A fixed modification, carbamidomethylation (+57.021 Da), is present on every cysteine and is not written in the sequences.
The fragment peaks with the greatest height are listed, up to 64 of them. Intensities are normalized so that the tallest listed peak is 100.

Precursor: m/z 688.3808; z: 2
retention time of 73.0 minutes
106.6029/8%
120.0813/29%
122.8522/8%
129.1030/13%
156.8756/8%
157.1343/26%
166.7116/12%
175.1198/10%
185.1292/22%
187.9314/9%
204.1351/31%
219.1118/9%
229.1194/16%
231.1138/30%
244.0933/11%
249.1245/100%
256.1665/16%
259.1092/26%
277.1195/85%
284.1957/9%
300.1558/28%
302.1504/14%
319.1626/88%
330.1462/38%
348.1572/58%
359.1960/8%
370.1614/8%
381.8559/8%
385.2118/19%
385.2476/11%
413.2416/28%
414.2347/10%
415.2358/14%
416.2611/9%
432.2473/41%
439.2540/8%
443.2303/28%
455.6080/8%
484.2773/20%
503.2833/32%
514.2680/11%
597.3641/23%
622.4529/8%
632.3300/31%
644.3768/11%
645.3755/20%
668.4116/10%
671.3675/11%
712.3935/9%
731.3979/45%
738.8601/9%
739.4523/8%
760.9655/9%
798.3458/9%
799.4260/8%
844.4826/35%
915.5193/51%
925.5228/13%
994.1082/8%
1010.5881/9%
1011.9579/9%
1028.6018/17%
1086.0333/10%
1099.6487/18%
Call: EFALAIVEALN(deam)GK 99%
Precursor error: +5.5 ppm
Explained intensity: 70%
Cleavages seen: 10 of 12
Protein match: Parkinson disease protein 7 (PARK7, Q99497)
Protein's organism: Homo sapiens
Residues whose order the peaks leave open: E1-F2, G12-K13
What each peak is: 249.12 (a2); 319.16 (y3); 277.12 (b2); 348.16 (b3); 915.52 (y9); 731.40 (y7); 432.25 (y4); 330.15 (b3-H2O); 844.48 (y8); 503.28 (y5); 632.33 (y6); 204.14 (y2); 120.08 (imm F); 300.16 (int(VEA)); 413.24 (int(AIVE)); 443.23 (b4-H2O); 259.11 (b2-H2O); 157.13 (int(AL-CO)); 185.13 (int(AL)); 1099.65 (y11); 1028.60 (y10); 256.17 (int(ALA)); 229.12 (int(VE)); 129.10 (y1-H2O); 514.27 (b5-H2O); 414.23 (y8-NH3^2); 1010.59 (y10-H2O); 219.11 (int(FA)); 284.20 (int(AIV))

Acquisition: The sample was taken from Homo sapiens. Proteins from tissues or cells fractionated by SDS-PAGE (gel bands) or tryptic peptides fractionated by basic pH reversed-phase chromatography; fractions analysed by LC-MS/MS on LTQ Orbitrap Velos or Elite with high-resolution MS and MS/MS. Conditions of this sample: clinical group: histologically normal; time: adult; material: heart; extract: basic reversed-phase peptide fractionation; method: basic reversed-phase fractionation, LTQ Orbitrap Velos; fraction: 21. Method used for fragmentation: HCD.